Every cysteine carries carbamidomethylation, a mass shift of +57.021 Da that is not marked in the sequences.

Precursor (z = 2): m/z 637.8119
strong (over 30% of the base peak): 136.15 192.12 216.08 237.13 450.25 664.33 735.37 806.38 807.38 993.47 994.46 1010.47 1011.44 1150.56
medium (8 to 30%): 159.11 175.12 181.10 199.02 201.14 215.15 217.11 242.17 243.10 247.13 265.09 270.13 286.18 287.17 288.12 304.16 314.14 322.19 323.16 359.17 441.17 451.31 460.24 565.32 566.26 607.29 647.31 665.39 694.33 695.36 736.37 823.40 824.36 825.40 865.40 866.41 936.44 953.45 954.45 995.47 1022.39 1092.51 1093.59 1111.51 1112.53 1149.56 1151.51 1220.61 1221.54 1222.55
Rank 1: YTGFAAGFGVER
Reliability: 99%
Modified residues: none; Molecular formula: C59H83N15O17; Mass error: +0.1 ppm; Bonds covered: 9 of 11; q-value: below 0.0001; From protein: Phenylalanine--tRNA ligase alpha subunit (pheS, Q10YV2); Location: 295-306; Observed mass: 1273.609 Da; Residues the ladder does not order: G9-E11
Interpreted peaks:
- 175.12: y1
- 460.24: y4
- 607.29: y5
- 664.33: y6
- 735.37: y7
- 806.38: y8
- 1010.47: y10
- 1111.51: y11
- 265.09: b2
- 322.19: b3
- 286.18: y2-H2O
- 287.17: y2-NH3
- 647.31: y6-NH3
- 936.44: y9-NH3
- 993.47: y10-NH3
- 247.13: b2-H2O
- 237.13: a2
- 441.17: a4
- 304.16: y2 or b3-H2O
- 953.45: y9 or b10-H2O
- 665.39: y6 13C
- 736.37: y7 13C
- 807.38: y8 13C
- 1011.44: y10 13C
- 1112.53: y11 13C

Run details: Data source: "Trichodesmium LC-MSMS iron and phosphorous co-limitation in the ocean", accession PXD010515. Organism(s): Trichodesmium erythraeum IMS101. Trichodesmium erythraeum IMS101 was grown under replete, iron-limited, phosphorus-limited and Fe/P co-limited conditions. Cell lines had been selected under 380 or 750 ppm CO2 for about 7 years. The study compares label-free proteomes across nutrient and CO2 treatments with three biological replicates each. The proteins had been digested by trypsin. The mass spectrometer used for acquisition was Orbitrap Fusion. Fragment masses are of low resolution, good to about 0.5 m/z.